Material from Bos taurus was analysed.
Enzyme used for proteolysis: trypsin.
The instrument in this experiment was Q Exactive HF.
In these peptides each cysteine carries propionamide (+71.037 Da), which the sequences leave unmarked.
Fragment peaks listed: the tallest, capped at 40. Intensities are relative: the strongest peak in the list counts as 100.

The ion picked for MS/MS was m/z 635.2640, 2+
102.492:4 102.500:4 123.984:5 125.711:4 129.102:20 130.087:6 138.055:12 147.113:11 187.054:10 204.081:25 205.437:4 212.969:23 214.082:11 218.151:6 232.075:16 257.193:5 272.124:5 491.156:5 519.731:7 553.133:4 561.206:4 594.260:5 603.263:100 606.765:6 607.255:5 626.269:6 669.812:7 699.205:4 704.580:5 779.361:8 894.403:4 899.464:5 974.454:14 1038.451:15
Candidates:
  GCSGDEREM[Oxidation]AK [99%]
Elemental formula: C47H80N16O21S2 | Error: +0.7 ppm | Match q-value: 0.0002 | Protein match: Villin-1 (VIL1, Q3SZP7) | Position in protein: 561-571
Peak annotations: 147.113 -> y1, 218.151 -> y2, 894.403 -> y7, 1038.451 -> y9, 519.731 -> y9²⁺, 232.075 -> b2, 491.156 -> b5, 129.102 -> y1-H2O, 130.087 -> y1-NH3, 974.454 -> y9-CH4SO, 204.081 -> a2, 603.263 -> p-CH4SO²⁺